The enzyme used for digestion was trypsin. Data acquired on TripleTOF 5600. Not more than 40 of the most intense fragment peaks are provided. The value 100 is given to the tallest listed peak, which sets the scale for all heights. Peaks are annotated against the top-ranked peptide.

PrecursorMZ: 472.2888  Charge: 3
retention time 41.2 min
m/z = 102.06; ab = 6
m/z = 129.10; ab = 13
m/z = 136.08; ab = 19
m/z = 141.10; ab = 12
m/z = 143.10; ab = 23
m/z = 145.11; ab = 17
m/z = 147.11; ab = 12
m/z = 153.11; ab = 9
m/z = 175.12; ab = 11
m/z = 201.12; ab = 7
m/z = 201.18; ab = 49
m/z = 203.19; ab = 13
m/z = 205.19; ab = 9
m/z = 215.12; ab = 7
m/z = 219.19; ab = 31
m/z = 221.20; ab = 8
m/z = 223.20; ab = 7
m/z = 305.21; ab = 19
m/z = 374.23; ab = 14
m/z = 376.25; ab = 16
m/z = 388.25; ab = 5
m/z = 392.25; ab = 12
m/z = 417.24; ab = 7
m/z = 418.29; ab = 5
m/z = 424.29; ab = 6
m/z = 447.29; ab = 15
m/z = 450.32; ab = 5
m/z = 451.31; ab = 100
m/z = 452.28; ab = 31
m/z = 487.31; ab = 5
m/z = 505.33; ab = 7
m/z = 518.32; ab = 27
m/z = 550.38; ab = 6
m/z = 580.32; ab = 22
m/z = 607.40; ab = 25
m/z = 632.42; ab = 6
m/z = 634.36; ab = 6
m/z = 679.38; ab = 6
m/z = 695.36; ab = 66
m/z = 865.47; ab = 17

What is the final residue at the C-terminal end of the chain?
That is lysine (K).

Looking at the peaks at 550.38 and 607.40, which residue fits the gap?
That is a gap of 57.02, so it matches glycine (G) (residue mass 57.02).

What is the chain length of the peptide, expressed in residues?
7 residues.

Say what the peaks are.
mz,ion
451.31,y1
550.38,y2
607.40,y3
452.28,b1
695.36,b3
865.47,b5
424.29,a1
305.21,whole tag

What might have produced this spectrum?
(itraq8)-FQDLGVK(itraq8)
Certainty: 0.99

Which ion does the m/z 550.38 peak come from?
m/z 550.38 is y2: the last 2 residues (VK), charge 1+.

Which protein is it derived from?
Septin-9 (SEPTIN9, Q9UHD8), residues 63 to 69.